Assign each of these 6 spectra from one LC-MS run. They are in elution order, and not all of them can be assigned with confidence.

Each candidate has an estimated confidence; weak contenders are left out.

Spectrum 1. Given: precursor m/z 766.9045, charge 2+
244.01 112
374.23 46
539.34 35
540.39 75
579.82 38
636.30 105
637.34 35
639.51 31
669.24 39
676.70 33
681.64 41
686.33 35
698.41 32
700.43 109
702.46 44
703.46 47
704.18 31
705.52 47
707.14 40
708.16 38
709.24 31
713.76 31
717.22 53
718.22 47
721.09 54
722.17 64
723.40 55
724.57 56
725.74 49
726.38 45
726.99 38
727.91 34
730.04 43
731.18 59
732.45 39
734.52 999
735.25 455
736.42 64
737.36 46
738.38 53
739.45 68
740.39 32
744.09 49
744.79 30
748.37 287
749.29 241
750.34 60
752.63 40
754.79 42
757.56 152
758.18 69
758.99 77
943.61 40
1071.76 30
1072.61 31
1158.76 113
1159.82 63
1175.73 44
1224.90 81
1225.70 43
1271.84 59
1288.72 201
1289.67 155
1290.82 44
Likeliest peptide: M[Oxidation]LLSQNESQKIPK at M+1 (0.99)
Protein: UPF0711 protein C18orf21 (C18orf21, Q32NC0)
Stretches of unproven order: M1-L3, S8-K10, P12-K13
Ions assigned: y2 244.01; b3 374.23; b6-NH3 686.33; y6 700.43; b6 703.46; precursor-H2O++ 757.56; y8 943.61; y9 1071.76; y10 1158.76; y10 iso1 1159.82; b10 1175.73; b11 1288.72; b11 iso1 1289.67

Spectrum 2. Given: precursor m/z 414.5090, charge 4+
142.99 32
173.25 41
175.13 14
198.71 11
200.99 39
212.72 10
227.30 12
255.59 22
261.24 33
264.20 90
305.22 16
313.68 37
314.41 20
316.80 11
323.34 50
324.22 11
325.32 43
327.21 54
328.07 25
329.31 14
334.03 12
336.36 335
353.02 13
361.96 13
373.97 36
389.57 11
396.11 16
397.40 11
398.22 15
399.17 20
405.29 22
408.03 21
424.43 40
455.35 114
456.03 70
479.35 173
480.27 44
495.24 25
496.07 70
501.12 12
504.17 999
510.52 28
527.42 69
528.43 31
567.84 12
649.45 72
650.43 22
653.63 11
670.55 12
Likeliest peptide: GLRPPKPPRPASLLR (0.99)
Protein: DnaJ homolog subfamily B member 6 (DNAJB6, O75190)
Peptide ends: one end was not made by the enzyme
Stretches of unproven order: G1-R3, P8-R15
Ions assigned: b5++ 261.24; b3 327.21; y9+++ 336.36; b7++ 373.97; b4 424.43; y8++ 455.35; y9++ 504.17; b6 649.45; b6 iso1 650.43

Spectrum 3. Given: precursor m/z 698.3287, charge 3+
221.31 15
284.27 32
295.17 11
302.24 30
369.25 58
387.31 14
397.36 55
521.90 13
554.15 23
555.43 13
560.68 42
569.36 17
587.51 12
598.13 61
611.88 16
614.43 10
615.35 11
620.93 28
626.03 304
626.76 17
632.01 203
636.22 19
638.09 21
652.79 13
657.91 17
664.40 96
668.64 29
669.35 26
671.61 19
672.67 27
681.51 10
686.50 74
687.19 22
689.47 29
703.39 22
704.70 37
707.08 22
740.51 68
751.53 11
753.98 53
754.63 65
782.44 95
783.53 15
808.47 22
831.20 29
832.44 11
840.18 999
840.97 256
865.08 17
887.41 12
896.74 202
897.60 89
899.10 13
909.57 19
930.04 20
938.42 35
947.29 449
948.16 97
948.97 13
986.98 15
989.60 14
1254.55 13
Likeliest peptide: SLTIN[Deamidated]GVADDDALAEERM[Oxidation]R (0.65)
Ions assigned: b3-H2O 284.27; b3 302.24; b4-H2O 397.36; y16+++ 598.13; y17-H2O+++ or y17-NH3+++ 626.03; y17+++ 632.01; b7 686.50; y12++ 704.70; b8-NH3 740.51; y13++ 753.98; y14++ 782.44; b16++ 808.47; y15++ 840.18; y16++ 896.74; y17++ 947.29

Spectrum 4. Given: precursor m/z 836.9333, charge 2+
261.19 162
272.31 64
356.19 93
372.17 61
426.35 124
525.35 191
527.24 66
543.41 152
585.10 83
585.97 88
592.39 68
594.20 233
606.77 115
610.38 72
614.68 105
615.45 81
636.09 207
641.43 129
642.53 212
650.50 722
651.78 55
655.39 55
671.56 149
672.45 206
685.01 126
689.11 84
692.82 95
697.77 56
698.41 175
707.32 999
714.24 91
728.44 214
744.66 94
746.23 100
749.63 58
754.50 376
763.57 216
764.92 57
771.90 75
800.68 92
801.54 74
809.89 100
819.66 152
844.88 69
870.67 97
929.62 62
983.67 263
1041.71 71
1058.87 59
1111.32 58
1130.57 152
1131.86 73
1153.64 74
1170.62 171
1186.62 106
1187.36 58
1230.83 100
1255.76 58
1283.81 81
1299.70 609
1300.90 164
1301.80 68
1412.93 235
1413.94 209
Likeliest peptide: EAATAVEQEKEILLE (0.99)
Protein: BAG family molecular chaperone regulator 2 (BAG2, O95816)
Peptide ends: one end was not made by the enzyme
Stretches of unproven order: E1-A3, T4-V6, K10-E11, L14-E15
Ions assigned: y2 261.19; b3 272.31; b5-H2O 426.35; b6-H2O 525.35; b6 543.41; b12++ 650.50; b7-NH3 655.39; b7 672.45; b13++ 707.32; y6 744.66; b14-H2O++ 754.50; b14++ or y14-H2O++ 763.57; b8 800.68; b9 929.62; y8-H2O 983.67; y9 1130.57; b11 1186.62; y11-NH3 1283.81; b12 1299.70; b13 1412.93; b13 iso1 1413.94

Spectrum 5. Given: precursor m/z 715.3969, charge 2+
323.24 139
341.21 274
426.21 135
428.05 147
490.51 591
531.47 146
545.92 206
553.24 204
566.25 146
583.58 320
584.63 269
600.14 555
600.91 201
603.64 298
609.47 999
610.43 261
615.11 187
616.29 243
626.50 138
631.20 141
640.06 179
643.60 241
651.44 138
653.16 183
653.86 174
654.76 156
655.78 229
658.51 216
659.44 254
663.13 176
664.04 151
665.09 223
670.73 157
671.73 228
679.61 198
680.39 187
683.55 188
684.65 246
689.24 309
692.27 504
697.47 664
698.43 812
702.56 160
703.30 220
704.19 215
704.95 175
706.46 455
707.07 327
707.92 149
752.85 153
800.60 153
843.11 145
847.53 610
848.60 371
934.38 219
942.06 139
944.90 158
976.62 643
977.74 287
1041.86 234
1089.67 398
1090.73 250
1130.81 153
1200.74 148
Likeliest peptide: LVQLEDEITTLR (0.99)
Protein: Tumor protein D53 (TPD52L1, Q16890)
Peptide ends: one end was not made by the enzyme
Stretches of unproven order: L1-V2, T10-R12
Ions assigned: b3-H2O 323.24; b3 341.21; y4 490.51; b5 583.58; y5 603.64; y10++ 609.47; b6 698.43; precursor-H2O++ 706.46; y7 847.53; y7 iso1 848.60; y8 976.62; y8 iso1 977.74; b9 1041.86; y9 1089.67; y9 iso1 1090.73; y10-NH3 1200.74

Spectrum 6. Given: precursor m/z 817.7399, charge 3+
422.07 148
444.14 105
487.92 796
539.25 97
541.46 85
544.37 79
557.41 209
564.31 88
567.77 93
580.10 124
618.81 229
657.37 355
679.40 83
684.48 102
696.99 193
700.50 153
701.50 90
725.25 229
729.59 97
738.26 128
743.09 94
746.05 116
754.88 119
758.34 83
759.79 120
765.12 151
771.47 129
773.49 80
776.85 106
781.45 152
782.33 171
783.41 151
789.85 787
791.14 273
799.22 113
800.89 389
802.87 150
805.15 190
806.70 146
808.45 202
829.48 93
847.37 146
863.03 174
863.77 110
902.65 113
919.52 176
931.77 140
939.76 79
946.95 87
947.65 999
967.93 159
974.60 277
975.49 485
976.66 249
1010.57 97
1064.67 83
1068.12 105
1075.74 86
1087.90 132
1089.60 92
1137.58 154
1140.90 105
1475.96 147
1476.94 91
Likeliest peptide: AGSVELPAPSPMPQLPPDTLEM[Oxidation]R at M+2 (0.75) / AGSVELPAPSPMPQ[Deamidated]LPPDTLEM[Oxidation]R at M+1 (0.15)
Protein: Ribonuclease P protein subunit p25-like protein (RPP25L, Q8N5L8)
Ions assigned for the leading candidate: b5 444.14; y8++ 487.92; b6-H2O 539.25; y9++ 544.37; b6 557.41; y4 564.31; b8 725.25; b15-H2O++ 729.59; y15++ 863.03; y17++ 946.95; y8 974.60; b21++ 1064.67; y19++ 1068.12; b12 1137.58; b15 1475.96; b15 iso1 1476.94

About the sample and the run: Biological source: Homo sapiens. Proteins were digested with trypsin. Spectra were recorded on LTQ Orbitrap Velos using CID fragmentation. Fragments were measured at unit resolution, so match them within 0.5 m/z.